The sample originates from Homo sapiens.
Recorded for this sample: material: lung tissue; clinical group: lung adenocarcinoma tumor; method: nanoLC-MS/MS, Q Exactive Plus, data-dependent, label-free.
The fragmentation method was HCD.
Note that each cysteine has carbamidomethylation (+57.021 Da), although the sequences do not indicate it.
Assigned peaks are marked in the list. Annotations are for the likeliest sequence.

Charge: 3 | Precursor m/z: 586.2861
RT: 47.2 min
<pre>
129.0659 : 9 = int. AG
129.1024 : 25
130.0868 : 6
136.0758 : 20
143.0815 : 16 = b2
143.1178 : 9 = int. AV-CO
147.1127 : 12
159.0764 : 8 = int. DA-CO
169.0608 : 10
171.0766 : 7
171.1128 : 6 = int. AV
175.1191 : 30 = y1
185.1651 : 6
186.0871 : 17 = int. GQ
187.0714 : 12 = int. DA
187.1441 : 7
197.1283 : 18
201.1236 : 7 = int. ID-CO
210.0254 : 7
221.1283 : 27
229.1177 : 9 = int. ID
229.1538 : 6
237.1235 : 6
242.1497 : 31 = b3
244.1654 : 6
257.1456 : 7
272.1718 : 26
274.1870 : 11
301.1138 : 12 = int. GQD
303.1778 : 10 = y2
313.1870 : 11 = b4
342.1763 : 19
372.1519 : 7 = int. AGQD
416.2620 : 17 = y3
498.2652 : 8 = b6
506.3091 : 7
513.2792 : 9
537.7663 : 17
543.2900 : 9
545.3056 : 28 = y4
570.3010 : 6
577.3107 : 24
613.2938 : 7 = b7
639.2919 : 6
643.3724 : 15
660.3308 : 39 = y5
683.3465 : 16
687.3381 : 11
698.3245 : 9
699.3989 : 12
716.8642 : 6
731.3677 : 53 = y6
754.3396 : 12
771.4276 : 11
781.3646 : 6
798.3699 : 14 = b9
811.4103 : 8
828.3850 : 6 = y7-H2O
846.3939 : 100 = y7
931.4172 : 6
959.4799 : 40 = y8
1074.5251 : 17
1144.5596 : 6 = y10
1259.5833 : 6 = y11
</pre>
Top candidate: AAVAGQDGQIDADELQR - confident
Modifications: none
Monoisotopic mass: 1755.8388 Da
Bond coverage: 13 of 16
Taxon: Homo sapiens
Observed mass: 1755.836 Da
Residues the ladder does not order: G5-Q6, G8-Q9